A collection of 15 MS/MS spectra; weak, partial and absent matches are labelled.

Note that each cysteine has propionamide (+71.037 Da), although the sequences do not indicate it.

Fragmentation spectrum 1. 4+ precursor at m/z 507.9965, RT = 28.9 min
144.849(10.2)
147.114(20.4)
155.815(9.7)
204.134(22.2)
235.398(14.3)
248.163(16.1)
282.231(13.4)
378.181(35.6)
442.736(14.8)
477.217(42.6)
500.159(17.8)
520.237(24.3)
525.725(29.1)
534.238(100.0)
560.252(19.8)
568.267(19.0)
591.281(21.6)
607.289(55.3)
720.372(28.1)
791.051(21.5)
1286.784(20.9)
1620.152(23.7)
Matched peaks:
* 147.114 = y1
* 204.134 = y2
* 378.181 = y3
* 607.289 = y6
* 720.372 = y7
* 591.281 = y16+++
* 477.217 = b9++
* 534.238 = b10++
* 525.725 = b10-NH3++
Sequences that fit:
  TGVHHYSGNNIELGTACGK	0.90
Modifications: only the fixed ones; Bonds covered: 8 of 18; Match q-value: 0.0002; Observed mass: 2027.957 Da

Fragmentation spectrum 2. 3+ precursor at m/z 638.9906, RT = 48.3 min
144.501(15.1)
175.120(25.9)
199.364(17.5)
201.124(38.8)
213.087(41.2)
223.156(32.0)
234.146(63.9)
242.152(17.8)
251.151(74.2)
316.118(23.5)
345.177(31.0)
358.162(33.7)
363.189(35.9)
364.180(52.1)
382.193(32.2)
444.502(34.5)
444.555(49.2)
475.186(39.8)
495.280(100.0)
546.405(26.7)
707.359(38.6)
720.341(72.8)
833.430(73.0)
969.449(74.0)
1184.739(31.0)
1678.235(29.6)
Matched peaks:
* 234.146 = y2
* 363.189 = y3
* 720.341 = y6
* 833.430 = y7
* 251.151 = b2
* 382.193 = b3
* 495.280 = b4
* 707.359 = b6
* 969.449 = b8
* 345.177 = y3-H2O
* 364.180 = b3-H2O
* 223.156 = a2
* 213.087 = int(PD)
* 358.162 = int(LED)
* 475.186 = int(PDFD)
Sequences that fit:
  HLMLPDFDLLEDIESK	0.99
Modifications: none; Bonds covered: 9 of 15; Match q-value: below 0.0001; Observed mass: 1913.950 Da

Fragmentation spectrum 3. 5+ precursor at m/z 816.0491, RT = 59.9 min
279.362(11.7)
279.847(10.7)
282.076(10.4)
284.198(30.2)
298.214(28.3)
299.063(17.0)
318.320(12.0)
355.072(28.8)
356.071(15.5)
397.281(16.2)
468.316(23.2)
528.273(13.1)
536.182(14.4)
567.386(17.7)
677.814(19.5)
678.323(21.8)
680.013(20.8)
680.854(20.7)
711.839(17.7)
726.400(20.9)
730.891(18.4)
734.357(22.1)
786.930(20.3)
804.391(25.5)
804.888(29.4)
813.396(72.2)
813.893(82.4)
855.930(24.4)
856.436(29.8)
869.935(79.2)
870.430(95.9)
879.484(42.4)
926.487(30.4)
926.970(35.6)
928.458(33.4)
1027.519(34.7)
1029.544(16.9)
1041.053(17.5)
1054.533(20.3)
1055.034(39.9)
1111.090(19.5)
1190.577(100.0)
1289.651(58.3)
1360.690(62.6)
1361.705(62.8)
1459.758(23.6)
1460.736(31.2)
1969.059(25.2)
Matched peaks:
* 726.400 = y5
* 928.458 = y7
* 1027.519 = y8
* 1190.577 = y9
* 1289.651 = y10
* 1360.690 = y11
* 680.854 = y11++
* 1459.758 = y12
* 786.930 = y13++
* 677.814 = b11++
* 734.357 = b12++
* 813.396 = b14++
* 869.935 = b15++
* 926.487 = b16++
* 1054.533 = b19++
* 1111.090 = b20++
* 804.391 = b14-H2O++
* 804.888 = b14-NH3++
* 284.198 = int(GLI)
* 298.214 = int(AIL)
* 397.281 = int(LVAI)
* 813.893 = b14++ iso1
* 870.430 = b15++ iso1
* 1055.034 = b19++ iso1
* 1361.705 = y11 iso1
Sequences that fit:
  VSDYKHHWSDVLTGLIQGALVAILVAVYVSDFFKER	0.90
Modifications: none; Bonds covered: 15 of 35; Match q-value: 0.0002; Observed mass: 4075.209 Da

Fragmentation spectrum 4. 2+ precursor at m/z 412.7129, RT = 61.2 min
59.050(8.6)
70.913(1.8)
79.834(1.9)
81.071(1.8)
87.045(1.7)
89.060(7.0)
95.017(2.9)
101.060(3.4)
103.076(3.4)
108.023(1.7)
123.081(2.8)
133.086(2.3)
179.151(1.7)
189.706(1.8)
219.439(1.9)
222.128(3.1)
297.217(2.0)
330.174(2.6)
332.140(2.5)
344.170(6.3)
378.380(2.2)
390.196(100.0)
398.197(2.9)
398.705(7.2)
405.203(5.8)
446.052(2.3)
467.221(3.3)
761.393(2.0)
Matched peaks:
* 390.196 = y4
Sequences that fit:
  GYTLAGDK	0.45
Observed mass: 823.411 Da

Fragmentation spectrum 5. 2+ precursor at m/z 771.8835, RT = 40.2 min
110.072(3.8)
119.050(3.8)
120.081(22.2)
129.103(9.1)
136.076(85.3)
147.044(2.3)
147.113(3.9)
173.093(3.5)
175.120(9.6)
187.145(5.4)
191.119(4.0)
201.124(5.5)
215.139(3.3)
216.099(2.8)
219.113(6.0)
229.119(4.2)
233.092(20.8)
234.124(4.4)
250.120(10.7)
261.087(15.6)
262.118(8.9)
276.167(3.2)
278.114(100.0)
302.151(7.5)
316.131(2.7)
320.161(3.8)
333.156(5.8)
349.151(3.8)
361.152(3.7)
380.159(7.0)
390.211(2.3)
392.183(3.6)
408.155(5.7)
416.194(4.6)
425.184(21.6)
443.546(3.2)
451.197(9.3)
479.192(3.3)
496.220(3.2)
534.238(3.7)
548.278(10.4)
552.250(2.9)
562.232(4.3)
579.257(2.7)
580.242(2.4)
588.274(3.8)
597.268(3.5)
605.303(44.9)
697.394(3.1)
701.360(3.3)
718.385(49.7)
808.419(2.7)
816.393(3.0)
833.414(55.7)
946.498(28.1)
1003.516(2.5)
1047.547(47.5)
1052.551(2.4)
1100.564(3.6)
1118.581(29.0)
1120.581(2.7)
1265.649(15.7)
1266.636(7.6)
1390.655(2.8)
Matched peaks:
* 147.113 = y1
* 833.414 = y8
* 946.498 = y9
* 1047.547 = y10
* 1118.581 = y11
* 1265.649 = y12
* 278.114 = b2
* 425.184 = b3
* 496.220 = b4
* 597.268 = b5
* 129.103 = y1-H2O
* 816.393 = y8-NH3
* 1100.564 = y11-H2O
* 261.087 = b2-NH3
* 408.155 = b3-NH3
* 479.192 = b4-NH3
* 579.257 = b5-H2O
* 580.242 = b5-NH3
* 250.120 = a2
* 173.093 = int(AT)
* 187.145 = int(TI-CO)
* 191.119 = int(FA-CO)
* 201.124 = int(IS)
* 215.139 = int(TI)
* 219.113 = int(FA)
* 302.151 = int(FAT-H2O)
* 320.161 = int(FAT)
* 120.081 = imm(F)
* 136.076 = imm(Y)
Sequences that fit:
  NYFATISGICTGPK	0.75
Observed mass: 1541.752 Da

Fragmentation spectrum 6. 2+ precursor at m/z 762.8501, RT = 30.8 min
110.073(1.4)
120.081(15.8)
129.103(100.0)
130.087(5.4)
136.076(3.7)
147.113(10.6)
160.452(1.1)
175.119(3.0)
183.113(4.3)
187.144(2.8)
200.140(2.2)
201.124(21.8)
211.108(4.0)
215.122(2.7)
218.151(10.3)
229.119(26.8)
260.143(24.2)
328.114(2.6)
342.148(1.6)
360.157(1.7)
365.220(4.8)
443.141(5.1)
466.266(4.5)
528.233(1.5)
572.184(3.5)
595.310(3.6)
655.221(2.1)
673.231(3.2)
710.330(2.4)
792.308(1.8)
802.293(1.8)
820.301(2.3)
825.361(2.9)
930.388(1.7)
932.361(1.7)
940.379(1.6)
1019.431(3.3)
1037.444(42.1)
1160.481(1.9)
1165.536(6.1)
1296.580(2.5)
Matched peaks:
* 147.113 = y1
* 218.151 = y2
* 365.220 = y3
* 466.266 = y4
* 595.310 = y5
* 710.330 = y6
* 825.361 = y7
* 1037.444 = y9
* 1165.536 = y10
* 1296.580 = y11
* 229.119 = b2
* 360.157 = b3
* 930.388 = b8
* 1160.481 = b10
* 129.103 = y1-H2O
* 130.087 = y1-NH3
* 200.140 = y2-H2O
* 1019.431 = y9-H2O
* 211.108 = b2-H2O
* 342.148 = b3-H2O
* 201.124 = a2
* 260.143 = int(MK)
* 328.114 = int(PDD)
* 443.141 = int(PDDD)
* 572.184 = int(PDDDE)
* 673.231 = int(PDDDET)
* 120.081 = imm(F)
Sequences that fit:
  EVMKPDDDETFAK	0.99
Modifications: none; Bonds covered: 10 of 12; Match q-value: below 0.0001; Observed mass: 1523.686 Da

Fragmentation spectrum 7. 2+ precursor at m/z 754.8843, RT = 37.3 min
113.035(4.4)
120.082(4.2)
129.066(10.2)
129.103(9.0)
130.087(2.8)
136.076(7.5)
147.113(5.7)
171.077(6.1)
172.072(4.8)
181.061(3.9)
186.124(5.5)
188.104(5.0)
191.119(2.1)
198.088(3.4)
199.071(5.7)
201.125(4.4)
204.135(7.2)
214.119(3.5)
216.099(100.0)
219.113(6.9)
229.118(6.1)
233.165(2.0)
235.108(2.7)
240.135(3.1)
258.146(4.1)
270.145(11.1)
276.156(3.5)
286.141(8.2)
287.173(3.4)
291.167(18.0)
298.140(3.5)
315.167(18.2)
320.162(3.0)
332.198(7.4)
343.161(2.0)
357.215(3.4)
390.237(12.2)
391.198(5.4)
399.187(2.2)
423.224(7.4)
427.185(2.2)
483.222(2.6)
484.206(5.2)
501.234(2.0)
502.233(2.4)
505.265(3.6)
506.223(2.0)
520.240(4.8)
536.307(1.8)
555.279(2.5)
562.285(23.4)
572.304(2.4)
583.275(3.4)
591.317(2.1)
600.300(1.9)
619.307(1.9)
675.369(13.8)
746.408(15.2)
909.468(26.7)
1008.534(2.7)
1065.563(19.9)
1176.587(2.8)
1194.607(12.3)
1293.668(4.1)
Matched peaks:
* 909.468 = y8
* 1008.534 = y9
* 1065.563 = y10
* 1194.607 = y11
* 1293.668 = y12
* 216.099 = b3
* 315.167 = b4
* 501.234 = b6
* 600.300 = b7
* 1176.587 = y11-H2O
* 198.088 = b3-H2O
* 483.222 = b6-H2O
* 188.104 = a3
* 287.173 = a4
* 201.125 = int(VE-CO)
* 214.119 = int(GVG)
* 229.118 = int(VE)
* 240.135 = int(TGV-H2O)
* 258.146 = int(TGV)
* 286.141 = int(GVE)
Sequences that fit:
  GTGVEGVGHLQDPSR	0.90
Modifications: none; Bonds covered: 5 of 14; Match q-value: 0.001; Observed mass: 1507.754 Da

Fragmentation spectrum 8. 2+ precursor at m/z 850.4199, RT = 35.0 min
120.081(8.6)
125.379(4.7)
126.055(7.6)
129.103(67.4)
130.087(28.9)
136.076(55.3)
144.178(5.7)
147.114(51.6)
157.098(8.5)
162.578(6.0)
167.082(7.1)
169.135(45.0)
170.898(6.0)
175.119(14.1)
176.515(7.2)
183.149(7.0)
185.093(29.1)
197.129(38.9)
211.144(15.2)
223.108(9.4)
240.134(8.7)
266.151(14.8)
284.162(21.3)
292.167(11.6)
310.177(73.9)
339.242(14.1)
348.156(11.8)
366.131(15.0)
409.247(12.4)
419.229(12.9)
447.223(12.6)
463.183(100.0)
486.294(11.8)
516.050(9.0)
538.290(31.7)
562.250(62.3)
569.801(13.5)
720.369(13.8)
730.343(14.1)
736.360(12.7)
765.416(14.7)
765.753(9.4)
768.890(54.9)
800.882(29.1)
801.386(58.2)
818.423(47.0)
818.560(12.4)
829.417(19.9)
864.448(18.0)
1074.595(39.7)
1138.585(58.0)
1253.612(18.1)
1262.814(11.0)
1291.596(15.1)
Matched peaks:
* 147.114 = y1
* 310.177 = y2
* 409.247 = y3
* 538.290 = y4
* 1138.585 = y9
* 569.801 = y9++
* 1253.612 = y10
* 800.882 = y13++
* 197.129 = b2
* 284.162 = b3
* 447.223 = b4
* 562.250 = b5
* 1291.596 = b11
* 129.103 = y1-H2O
* 130.087 = y1-NH3
* 292.167 = y2-H2O
* 736.360 = y6-CH4SO
* 864.448 = y7-CH4SO
* 1074.595 = y9-CH4SO
* 768.890 = y13-CH4SO++
* 266.151 = b3-H2O
* 169.135 = a2
* 419.229 = a4
* 818.423 = precursor-CH4SO++
* 157.098 = int(PS-CO)
* 167.082 = int(PS-H2O)
* 183.149 = int(PL-CO)
* 185.093 = int(PS)
* 211.144 = int(PL)
* 339.242 = int(PLK)
* 348.156 = int(PSY)
* 366.131 = int(SYD)
* 463.183 = int(PSYD)
* 730.343 = int(PLKM[Oxidation]DE)
* 136.076 = imm(Y)
Sequences that fit:
  VPSYDPLKM[Oxidation]DEVYK	0.99
Modifications: oxidation on M9; Bonds covered: 9 of 13; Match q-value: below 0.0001; Observed mass: 1698.825 Da

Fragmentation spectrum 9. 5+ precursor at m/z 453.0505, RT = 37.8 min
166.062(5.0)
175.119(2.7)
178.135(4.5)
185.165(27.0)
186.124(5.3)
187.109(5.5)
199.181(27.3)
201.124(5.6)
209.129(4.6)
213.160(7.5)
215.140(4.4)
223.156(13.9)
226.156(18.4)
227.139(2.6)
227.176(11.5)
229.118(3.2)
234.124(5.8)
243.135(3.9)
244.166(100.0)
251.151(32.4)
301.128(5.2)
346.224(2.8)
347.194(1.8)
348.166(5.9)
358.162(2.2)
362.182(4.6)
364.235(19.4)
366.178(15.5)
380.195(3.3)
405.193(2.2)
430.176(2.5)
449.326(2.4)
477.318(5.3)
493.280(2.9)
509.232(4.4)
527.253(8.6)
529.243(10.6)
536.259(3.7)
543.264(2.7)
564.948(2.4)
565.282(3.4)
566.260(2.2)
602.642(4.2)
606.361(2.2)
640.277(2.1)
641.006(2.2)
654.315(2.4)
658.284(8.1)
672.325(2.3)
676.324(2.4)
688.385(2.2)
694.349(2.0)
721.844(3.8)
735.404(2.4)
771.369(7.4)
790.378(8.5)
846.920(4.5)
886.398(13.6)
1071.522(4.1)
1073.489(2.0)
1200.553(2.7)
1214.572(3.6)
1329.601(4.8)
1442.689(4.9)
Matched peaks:
* 244.166 = y2
* 565.282 = y9++
* 213.160 = b2
* 226.156 = y2-H2O
* 227.139 = y2-NH3
* 185.165 = a2
* 358.162 = int(DLE)
* 362.182 = int(HLE-H2O)
* 364.235 = int(LLH)
* 366.178 = int(HLD)
* 380.195 = int(HLE)
* 477.318 = int(LLLH)
* 493.280 = int(LHLE)
* 509.232 = int(HLEE)
* 529.243 = int(YHLD)
Sequences that fit:
  VLLLHLEEGKDLEYHLDPK	0.60
Observed mass: 2260.216 Da

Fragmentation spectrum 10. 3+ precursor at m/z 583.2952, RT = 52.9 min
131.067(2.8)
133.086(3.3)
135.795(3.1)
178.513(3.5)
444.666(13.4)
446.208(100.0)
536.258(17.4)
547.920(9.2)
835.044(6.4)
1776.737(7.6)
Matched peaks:
* 446.208 = b5
Sequences that fit:
  MAATAAAVVAEEDTELR	0.60
Observed mass: 1746.864 Da

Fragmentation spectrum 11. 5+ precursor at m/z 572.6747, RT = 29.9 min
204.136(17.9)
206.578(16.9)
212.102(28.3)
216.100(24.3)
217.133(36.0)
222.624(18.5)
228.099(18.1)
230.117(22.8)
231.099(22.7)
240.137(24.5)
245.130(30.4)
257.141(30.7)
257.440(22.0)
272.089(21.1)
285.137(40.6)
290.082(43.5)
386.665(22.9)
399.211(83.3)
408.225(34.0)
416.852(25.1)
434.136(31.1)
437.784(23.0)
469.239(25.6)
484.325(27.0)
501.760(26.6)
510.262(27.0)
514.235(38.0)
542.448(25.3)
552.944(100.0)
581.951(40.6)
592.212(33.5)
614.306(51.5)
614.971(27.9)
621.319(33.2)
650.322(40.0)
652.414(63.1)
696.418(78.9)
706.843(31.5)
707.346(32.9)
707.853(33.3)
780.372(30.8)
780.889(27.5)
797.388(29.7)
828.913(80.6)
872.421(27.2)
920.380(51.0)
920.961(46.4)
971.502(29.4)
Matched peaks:
* 399.211 = y3
* 514.235 = y4
* 706.843 = y12++
* 780.372 = y13++
* 828.913 = y14++
* 552.944 = y14+++
* 872.421 = y15++
* 581.951 = y15+++
* 920.961 = y16++
* 614.306 = y16+++
* 920.380 = b10
* 240.137 = b3-H2O
* 469.239 = b6-H2O
* 216.100 = int(SAG)
* 434.136 = int(GSCD)
* 707.346 = y12++ iso1
* 707.853 = y12++ iso2
Sequences that fit:
  VASASAGSCDVPSPFNHRPGSHLDSHR	0.90
Modifications: only the fixed ones; Bonds covered: 8 of 26; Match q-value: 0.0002; Observed mass: 2858.337 Da

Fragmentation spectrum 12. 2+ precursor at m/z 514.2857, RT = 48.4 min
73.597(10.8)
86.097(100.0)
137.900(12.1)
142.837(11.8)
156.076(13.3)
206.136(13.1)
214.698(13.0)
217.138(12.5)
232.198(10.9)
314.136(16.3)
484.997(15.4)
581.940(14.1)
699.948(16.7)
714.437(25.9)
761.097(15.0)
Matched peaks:
* 714.437 = y6
* 314.136 = b3
Sequences that fit:
  SEPSKPARR	0.60
Observed mass: 1026.557 Da

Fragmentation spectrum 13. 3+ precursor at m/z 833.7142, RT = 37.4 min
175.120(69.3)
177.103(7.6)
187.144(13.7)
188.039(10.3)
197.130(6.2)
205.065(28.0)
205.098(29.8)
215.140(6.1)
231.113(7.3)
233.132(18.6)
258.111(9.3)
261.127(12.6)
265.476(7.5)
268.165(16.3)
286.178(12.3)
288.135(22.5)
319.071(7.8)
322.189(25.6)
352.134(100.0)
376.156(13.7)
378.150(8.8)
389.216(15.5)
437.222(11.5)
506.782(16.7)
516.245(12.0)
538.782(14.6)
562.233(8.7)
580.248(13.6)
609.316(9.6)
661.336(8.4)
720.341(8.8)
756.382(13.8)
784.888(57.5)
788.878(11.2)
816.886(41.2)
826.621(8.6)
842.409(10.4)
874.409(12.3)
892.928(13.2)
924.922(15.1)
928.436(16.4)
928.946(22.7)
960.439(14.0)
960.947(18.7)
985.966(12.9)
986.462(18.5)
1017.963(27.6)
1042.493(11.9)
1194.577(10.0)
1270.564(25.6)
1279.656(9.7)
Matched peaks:
* 175.120 = y1
* 389.216 = y3
* 538.782 = y9++
* 816.886 = y15++
* 874.409 = y16++
* 924.922 = y17++
* 960.439 = y18++
* 1017.963 = y19++
* 205.098 = b2
* 352.134 = b3
* 580.248 = b5
* 506.782 = y9-CH4SO++
* 784.888 = y15-CH4SO++
* 842.409 = y16-CH4SO++
* 892.928 = y17-CH4SO++
* 985.966 = y19-CH4SO++
* 288.135 = b3-CH4SO
* 516.245 = b5-CH4SO
* 562.233 = b5-H2O
* 177.103 = a2
* 258.111 = int(DAA)
* 376.156 = int(M[Oxidation]LD)
* 960.947 = y18++ iso1
* 986.462 = y19-CH4SO++ iso1
Sequences that fit:
  FGM[Oxidation]LDATDGPGTEDAALRM[Oxidation]EVDR	0.90
Modifications: oxidation on M3 and oxidation on M19; Bonds covered: 10 of 22; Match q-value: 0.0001; Observed mass: 2498.121 Da

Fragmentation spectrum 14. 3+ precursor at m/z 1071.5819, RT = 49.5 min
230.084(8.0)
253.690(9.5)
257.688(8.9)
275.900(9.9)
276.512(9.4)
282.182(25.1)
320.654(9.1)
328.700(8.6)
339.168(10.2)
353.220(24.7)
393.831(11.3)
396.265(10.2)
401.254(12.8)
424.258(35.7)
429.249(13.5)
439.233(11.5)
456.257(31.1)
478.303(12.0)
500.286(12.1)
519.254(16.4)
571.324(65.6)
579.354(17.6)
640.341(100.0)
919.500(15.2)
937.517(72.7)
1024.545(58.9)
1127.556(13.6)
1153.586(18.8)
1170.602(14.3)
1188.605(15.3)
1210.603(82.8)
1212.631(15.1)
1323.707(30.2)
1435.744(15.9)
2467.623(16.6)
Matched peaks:
* 456.257 = y4
* 640.341 = y6
* 937.517 = y9
* 1024.545 = y10
* 1153.586 = y11
* 1210.603 = y12
* 1323.707 = y13
* 353.220 = b4
* 424.258 = b5
* 571.324 = b6
* 439.233 = y4-NH3
* 919.500 = y9-H2O
* 282.182 = int(APL)
* 429.249 = int(PLAF)
* 478.303 = int(PPLGL)
* 579.354 = int(PPLGLT)
Sequences that fit:
  AAPLAFPPLGLTPSPTASSLLGESPSLPSPPSR	0.90
Modifications: none; Bonds covered: 10 of 32; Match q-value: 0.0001; Observed mass: 3211.724 Da

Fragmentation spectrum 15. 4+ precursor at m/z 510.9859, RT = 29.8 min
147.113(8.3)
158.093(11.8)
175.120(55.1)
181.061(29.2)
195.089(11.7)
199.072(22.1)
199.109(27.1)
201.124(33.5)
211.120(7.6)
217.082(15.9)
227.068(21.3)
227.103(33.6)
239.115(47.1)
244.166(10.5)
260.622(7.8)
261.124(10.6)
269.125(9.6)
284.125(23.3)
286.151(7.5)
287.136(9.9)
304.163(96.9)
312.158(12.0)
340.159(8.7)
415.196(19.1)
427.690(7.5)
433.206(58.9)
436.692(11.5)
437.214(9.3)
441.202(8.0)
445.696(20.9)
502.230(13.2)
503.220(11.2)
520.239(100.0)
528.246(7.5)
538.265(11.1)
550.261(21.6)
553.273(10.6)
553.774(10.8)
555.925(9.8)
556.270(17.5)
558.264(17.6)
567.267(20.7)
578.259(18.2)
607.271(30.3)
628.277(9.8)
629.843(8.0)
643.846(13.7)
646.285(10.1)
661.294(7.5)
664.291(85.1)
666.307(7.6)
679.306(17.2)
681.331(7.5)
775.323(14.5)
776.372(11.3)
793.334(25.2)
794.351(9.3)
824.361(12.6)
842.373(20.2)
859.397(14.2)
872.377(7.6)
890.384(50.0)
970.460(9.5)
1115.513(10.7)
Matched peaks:
* 175.120 = y1
* 304.163 = y2
* 433.206 = y3
* 520.239 = y4
* 260.622 = y4++
* 607.271 = y5
* 664.291 = y6
* 793.334 = y7
* 890.384 = y8
* 445.696 = y8++
* 528.246 = y13+++
* 158.093 = y1-NH3
* 286.151 = y2-H2O
* 287.136 = y2-NH3
* 415.196 = y3-H2O
* 502.230 = y4-H2O
* 646.285 = y6-H2O
* 775.323 = y7-H2O
* 872.377 = y8-H2O
* 436.692 = y8-H2O++
* 227.068 = b2-H2O
* 441.202 = b4-H2O
* 578.259 = b5-H2O
* 679.306 = b6-H2O
* 340.159 = b6-H2O++
* 970.460 = b8-H2O
* 567.267 = b9-H2O++
* 217.082 = a2
* 199.109 = int(PE-CO)
* 211.120 = int(TH-CO)
* 227.103 = int(PE)
* 239.115 = int(TH)
* 261.124 = int(YP)
* 284.125 = int(PEG)
Sequences that fit:
  EDITHTYKYPEGSSEER	0.99
Modifications: none; Bonds covered: 9 of 16; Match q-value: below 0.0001; Observed mass: 2039.914 Da

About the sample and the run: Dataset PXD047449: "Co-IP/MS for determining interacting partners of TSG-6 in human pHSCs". The sample was sourced from Homo sapiens. Conditions of this sample: material: primary hepatic stellate cells; treatment: vehicle (PBS); time: 1 h; extract: anti-His tag co-immunoprecipitation. The proteins underwent trypsin digestion. Spectra were acquired by HCD fragmentation; the instrument was Orbitrap Fusion.